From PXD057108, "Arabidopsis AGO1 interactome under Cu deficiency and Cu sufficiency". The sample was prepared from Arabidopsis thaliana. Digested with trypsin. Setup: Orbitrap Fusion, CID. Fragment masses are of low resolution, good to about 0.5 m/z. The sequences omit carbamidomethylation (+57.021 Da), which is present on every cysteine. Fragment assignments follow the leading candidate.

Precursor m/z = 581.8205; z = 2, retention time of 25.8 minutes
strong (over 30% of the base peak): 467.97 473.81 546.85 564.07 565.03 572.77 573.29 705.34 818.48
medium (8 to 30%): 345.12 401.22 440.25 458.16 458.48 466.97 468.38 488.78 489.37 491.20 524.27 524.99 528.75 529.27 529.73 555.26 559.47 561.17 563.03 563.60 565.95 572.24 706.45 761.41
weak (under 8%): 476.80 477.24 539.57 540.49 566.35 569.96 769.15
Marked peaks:
345.12 b3
440.25 b4-18
458.16 b4
473.81 y8(2+)
491.20 y4
559.47 b5
572.77 prec-18(2+)
705.34 y6
706.45 y6 13C
818.48 y7
Possible peptides:
#1 SEKITITNEK [very high, 99%]
Formula: C49H87N13O19; Theoretical neutral mass: 1161.6241 Da; Precursor error: +2.0 ppm; Explained intensity: 38%; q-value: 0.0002; Order taken from the database: S1-E2, T7-K10